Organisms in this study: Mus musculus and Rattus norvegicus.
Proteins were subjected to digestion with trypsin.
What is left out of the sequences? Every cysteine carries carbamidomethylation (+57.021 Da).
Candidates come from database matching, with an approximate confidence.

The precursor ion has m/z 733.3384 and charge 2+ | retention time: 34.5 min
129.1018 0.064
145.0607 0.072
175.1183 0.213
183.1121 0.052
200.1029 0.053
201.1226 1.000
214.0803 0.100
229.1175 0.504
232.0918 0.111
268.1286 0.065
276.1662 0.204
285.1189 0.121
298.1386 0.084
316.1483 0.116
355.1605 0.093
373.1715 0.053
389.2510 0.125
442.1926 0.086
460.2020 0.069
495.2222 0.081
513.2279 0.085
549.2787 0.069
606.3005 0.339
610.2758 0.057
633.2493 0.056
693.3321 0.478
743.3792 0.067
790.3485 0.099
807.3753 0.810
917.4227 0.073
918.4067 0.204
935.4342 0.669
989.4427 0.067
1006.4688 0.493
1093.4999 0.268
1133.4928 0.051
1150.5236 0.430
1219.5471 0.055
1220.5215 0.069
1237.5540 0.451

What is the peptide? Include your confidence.
DLSGSAQNSGCLTR
Confidence: secure

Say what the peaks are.
145.0607: internal SG | 175.1183: y1 | 200.1029: internal AQ | 201.1226: a2 | 214.0803: internal SGS-H2O | 229.1175: b2 | 232.0918: internal SGS | 276.1662: y2 | 298.1386: b3-H2O | 316.1483: b3 | 355.1605: b4-H2O | 373.1715: b4 | 389.2510: y3 | 442.1926: b5-H2O | 460.2020: b5 | 495.2222: y9-NH3(2+) | 513.2279: b6-H2O | 549.2787: y4 | 606.3005: y5 | 610.2758: y12-H2O(2+) | 693.3321: y6 | 790.3485: y7-NH3 | 807.3753: y7 | 918.4067: y8-NH3 | 935.4342: y8 | 989.4427: y9-NH3 | 1006.4688: y9 | 1093.4999: y10 | 1133.4928: y11-NH3 | 1150.5236: y11 | 1219.5471: y12-H2O | 1220.5215: y12-NH3 | 1237.5540: y12